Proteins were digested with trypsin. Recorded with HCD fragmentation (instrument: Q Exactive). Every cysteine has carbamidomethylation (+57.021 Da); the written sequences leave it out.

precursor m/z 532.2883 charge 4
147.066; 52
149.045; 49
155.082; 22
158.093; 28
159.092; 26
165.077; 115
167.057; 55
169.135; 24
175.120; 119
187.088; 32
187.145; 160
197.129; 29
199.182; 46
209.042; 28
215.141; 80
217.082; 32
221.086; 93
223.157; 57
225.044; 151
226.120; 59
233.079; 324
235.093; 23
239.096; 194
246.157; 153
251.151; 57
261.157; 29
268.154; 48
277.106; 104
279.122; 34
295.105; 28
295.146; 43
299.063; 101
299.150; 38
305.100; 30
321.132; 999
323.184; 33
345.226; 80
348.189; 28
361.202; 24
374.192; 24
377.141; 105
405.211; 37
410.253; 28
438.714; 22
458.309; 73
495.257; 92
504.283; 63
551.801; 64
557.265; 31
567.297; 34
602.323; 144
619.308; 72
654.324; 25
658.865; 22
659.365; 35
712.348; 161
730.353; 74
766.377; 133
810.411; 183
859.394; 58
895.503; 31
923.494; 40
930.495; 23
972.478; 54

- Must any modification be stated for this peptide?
  No, there is none to report.

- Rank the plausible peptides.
  GPVREGDVLTLLESEREAR
Certainty: firm

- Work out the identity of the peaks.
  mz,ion
155.08,b2
158.09,y1-NH3
175.12,y1
246.16,y2
374.19,y6^2
410.25,b4
438.71,y7^2
495.26,y8^2
551.80,y9^2
602.32,y10^2
654.32,internal PVREGD
658.87,y11^2
659.37,y11^2 M+1
730.35,y6-NH3
810.41,b8
859.39,y7-NH3
895.50,a9
923.49,b9
972.48,y8-NH3
Likely also present: FFFDVGSNK, charge 2, m/z 530.76; its peaks: y2 261.16, b2 295.15, y3 348.19, y4 405.21, y5 504.28, y6 619.31, y7 766.38